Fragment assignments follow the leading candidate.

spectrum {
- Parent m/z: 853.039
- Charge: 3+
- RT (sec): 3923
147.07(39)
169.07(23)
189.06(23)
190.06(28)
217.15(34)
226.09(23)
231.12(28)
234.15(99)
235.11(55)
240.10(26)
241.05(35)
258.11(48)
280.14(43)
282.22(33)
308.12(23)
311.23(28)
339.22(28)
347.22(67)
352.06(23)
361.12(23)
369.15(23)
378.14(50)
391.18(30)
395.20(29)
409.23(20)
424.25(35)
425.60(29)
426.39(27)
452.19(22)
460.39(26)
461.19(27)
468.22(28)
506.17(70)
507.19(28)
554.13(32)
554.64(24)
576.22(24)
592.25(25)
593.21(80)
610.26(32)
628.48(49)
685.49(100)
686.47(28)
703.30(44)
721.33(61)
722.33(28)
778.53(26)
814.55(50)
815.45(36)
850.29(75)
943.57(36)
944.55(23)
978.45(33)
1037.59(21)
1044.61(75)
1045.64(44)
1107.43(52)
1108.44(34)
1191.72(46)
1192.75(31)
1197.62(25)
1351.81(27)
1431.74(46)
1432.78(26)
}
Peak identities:
mz,ion
147.07,y(1)
234.15,y(2)
347.22,y(3)
460.39,y(4)
628.48,y(6)
685.49,y(7)
814.55,y(8)
943.57,y(9)
1044.61,y(10)
1191.72,y(11)
1351.81,y(12)
378.14,b(2)
506.17,b(3)
593.21,b(4)
721.33,b(5)
850.29,b(6)
978.45,b(7)
1107.43,b(8)
576.22,b(4)-NH3
703.30,b(5)-H2O
361.12,b(5)^2 or b(2)-NH3
507.19,b(3) isotope
686.47,y(7) isotope
722.33,b(5) isotope
944.55,y(9) isotope
1045.64,y(10) isotope
1108.44,b(8) isotope
1192.75,y(11) isotope
Leading candidate: (+57.02)-C(+57.02)C(+57.02)QSQEQEVC(+57.02)FTEEGPALISK (prob. 0.90)
Modifications: carbamidomethylation on the N-terminus, carbamidomethylation on C1, carbamidomethylation on C2 and carbamidomethylation on C10
Elemental formula: C104H165N29O40S3
Residues whose order the peaks leave open: C1-C2, P16-A17

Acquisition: The protease used was trypsin. The spectra were recorded with HCD fragmentation. Fragments were measured at unit resolution, so match them within 0.5 m/z.